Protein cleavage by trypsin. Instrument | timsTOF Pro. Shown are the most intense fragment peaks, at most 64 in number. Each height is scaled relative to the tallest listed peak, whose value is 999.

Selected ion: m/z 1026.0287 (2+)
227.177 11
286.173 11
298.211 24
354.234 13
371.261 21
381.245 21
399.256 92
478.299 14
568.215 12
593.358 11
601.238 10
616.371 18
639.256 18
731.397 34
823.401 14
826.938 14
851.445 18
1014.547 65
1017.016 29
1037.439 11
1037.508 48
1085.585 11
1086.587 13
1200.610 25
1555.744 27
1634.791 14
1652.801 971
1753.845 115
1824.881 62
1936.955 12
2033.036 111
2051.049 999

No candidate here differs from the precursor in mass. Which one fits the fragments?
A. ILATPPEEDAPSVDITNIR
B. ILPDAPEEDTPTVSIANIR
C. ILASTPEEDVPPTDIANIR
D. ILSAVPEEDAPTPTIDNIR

A.

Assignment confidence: 99%
Assigned peaks: 227.177 b2, 286.173 internal LAT, 298.211 b3, 371.261 a4, 381.245 b4-18, 399.256 b4, 478.299 b5-18, 593.358 b6, 616.371 y5, 639.256 internal PPEEDA, 731.397 y6, 851.445 b8, 1014.547 y9, 1017.016 precursor-18^2+, 1037.508 b10, 1085.585 y10, 1086.587 y10 isotope, 1200.610 y11, 1555.744 y14, 1634.791 y15-18, 1652.801 y15, 1753.845 y16, 1824.881 y17, 2051.049 precursor